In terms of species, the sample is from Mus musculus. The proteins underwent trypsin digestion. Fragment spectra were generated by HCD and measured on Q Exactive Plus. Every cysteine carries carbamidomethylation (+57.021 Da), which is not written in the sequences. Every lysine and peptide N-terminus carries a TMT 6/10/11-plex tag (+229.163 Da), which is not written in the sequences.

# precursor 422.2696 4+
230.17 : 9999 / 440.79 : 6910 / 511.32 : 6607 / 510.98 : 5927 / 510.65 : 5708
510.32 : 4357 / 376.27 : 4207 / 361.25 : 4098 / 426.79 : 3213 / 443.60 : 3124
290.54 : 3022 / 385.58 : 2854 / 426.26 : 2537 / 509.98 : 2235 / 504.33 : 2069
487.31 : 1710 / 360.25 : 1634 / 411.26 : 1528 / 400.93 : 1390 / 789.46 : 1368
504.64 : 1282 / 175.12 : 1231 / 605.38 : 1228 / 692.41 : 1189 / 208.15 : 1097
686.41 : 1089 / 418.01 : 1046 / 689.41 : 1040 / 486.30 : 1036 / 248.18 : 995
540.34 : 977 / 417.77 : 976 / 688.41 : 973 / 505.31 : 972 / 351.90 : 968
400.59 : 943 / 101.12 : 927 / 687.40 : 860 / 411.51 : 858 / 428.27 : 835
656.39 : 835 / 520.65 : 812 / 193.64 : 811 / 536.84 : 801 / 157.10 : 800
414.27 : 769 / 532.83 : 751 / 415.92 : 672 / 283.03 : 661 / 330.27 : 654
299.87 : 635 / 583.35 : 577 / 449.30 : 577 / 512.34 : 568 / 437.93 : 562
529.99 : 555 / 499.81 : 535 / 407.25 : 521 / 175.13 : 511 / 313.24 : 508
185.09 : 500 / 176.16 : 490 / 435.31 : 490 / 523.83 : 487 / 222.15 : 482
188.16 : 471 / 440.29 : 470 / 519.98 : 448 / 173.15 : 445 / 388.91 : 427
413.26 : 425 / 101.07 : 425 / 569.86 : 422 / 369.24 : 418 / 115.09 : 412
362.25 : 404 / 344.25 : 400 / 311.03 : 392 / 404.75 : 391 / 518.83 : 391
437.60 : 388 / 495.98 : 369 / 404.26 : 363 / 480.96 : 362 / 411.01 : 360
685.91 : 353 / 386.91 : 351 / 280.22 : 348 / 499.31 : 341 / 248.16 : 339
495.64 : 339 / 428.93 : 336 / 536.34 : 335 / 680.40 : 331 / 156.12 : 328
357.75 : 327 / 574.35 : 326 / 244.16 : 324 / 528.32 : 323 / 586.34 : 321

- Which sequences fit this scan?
  #1 RGPKPSTQK (99%)

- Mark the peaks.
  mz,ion
101.07,immonium Q
193.64,b1^2
222.15,b2^2
230.17,whole tag
244.16,y2-17^2
299.87,b4^3
376.27,y1
417.77,p-18^4
418.01,p-17^4
426.26,b2-17
437.60,b8^3
437.93,b8^3 isotope
440.79,b4-17^2
449.30,b4^2
487.31,y2-17
504.33,y2
512.34,int GPK
532.83,b6-17^2
540.34,b3
583.35,b7-17^2
605.38,y3
692.41,y4
789.46,y5

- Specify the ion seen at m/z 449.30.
  The ion observed at m/z 449.30 is b4^2. It represents the first 4 residues (RGPK), charge 2+.

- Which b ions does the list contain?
  b1, b2, b3, b4 and b8.

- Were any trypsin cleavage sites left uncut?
  Count: 1. Location: after R1.

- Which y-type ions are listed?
  y1, y2, y3, y4 and y5.